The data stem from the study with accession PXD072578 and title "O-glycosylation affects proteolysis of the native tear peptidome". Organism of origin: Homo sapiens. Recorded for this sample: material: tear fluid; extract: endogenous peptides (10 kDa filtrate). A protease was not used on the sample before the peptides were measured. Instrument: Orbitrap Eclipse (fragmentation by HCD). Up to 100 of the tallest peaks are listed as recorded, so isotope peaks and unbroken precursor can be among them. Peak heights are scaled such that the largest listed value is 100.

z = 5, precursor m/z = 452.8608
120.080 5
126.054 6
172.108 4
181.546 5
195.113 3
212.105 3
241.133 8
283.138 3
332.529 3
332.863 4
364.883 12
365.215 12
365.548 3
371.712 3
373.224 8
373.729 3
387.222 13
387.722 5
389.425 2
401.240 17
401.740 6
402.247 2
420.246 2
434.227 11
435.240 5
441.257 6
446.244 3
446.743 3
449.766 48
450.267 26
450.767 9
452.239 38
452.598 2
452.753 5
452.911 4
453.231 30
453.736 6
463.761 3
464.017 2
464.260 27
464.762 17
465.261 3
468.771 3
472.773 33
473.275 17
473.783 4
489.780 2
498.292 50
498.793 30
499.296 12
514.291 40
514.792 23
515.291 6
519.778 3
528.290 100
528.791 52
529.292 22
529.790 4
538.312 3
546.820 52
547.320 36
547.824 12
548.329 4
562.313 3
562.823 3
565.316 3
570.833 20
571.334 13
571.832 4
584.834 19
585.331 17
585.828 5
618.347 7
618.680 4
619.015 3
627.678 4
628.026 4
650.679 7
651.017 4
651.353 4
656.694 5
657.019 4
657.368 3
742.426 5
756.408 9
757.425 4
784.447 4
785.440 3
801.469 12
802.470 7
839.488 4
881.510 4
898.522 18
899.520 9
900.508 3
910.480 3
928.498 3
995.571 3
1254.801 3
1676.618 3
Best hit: SRRPYLPGQLPPPPLYRPR
Certainty: probable, 90%
Alternatives: -
PTMs: none; Formula: C105H166N32O24; Calculated mass: 2259.2753 Da; Precursor mass error: -3.4 ppm; Backbone bonds with an ion: 7 of 18; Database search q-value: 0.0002; Protein match: Opiorphin prepropeptide (OPRPN, Q99935); Protein positions: 25-43; Protein's organism: Homo sapiens
Peaks accounted for:
* 195.113 = internal PP
* 283.138 = internal PGQ
* 332.529 = y8+++
* 332.863 = y8+++ isotope
* 364.883 = y9+++
* 365.215 = y9+++ isotope
* 365.548 = y9+++ 2nd isotope
* 387.222 = b6++
* 387.722 = b6++ isotope
* 401.240 = y6++
* 401.740 = y6++ isotope
* 441.257 = y7-NH3++
* 449.766 = y7++
* 450.267 = y7++ isotope
* 450.767 = y7++ 2nd isotope
* 464.260 = b8++
* 464.762 = b8++ isotope
* 465.261 = b8++ 2nd isotope
* 489.780 = y8-NH3++
* 498.292 = y8++
* 498.793 = y8++ isotope
* 499.296 = y8++ 2nd isotope
* 519.778 = b9-NH3++
* 528.290 = b9++
* 528.791 = b9++ isotope
* 529.292 = b9++ 2nd isotope
* 529.790 = b9++ 3rd isotope
* 538.312 = y9-NH3++
* 546.820 = y9++
* 547.320 = y9++ isotope
* 547.824 = y9++ 2nd isotope
* 548.329 = y9++ 3rd isotope
* 584.834 = b10++
* 585.331 = b10++ isotope
* 585.828 = b10++ 2nd isotope
* 756.408 = b6-NH3+
* 784.447 = y6-NH3+
* 801.469 = y6+
* 802.470 = y6+ isotope
* 881.510 = y7-NH3+
* 898.522 = y7+
* 899.520 = y7+ isotope
* 910.480 = b8-NH3+
* 995.571 = y8+